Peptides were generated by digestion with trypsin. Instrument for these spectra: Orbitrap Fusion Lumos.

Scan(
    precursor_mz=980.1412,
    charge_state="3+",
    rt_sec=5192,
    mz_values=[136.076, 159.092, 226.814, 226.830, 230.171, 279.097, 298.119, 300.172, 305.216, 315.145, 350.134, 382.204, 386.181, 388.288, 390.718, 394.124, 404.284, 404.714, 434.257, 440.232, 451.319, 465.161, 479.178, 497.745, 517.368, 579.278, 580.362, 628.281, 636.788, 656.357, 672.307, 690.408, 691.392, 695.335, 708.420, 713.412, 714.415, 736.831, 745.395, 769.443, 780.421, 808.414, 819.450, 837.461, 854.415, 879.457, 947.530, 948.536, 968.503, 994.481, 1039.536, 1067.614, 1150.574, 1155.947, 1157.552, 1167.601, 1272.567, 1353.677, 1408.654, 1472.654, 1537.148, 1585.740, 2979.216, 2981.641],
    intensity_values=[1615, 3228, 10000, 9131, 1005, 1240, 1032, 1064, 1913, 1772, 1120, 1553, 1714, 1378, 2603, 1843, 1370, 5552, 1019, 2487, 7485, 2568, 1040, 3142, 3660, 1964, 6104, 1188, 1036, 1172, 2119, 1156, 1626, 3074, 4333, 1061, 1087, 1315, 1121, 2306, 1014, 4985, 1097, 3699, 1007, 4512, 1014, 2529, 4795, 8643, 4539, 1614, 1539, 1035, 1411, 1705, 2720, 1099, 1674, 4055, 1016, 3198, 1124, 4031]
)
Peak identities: 994.481: b6; 451.319: y1; 580.362: y2; 808.414: b4; 968.503: y5; 1039.536: y6; 879.457: b5; 708.420: y3; 1472.654: b10; 837.461: y4; 159.092: immonium W; 1585.740: b11; 695.335: b3; 1272.567: b8; 465.161: int. ADYD; 305.216: cleaved tag; 394.124: int. DYD; 315.145: int. WQ; 386.181: int. WQA; 1167.601: y7; 1408.654: b10-CH4SO; 691.392: y3-NH3; 136.076: immonium Y; 1150.574: y7-NH3; 1157.552: b7; 279.097: int. DY; 690.408: y3-H2O; 350.134: int. ADY; 1353.677: y8; 819.450: y4-H2O; 300.172: int. LW; 479.178: int. YDAE; 434.257: b1; 780.421: a4
Candidate peptides:
- (tmtpro)-EM(ox)NIADYDAELWQAMEQEK(tmtpro) (confident)
Mods: a TMTpro tag on the N-terminus, oxidation on M2 and a TMTpro tag on K19
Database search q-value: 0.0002
Precursor neutral mass: 2937.402 Da
Stretches of unproven order: M2-N3, A9-E10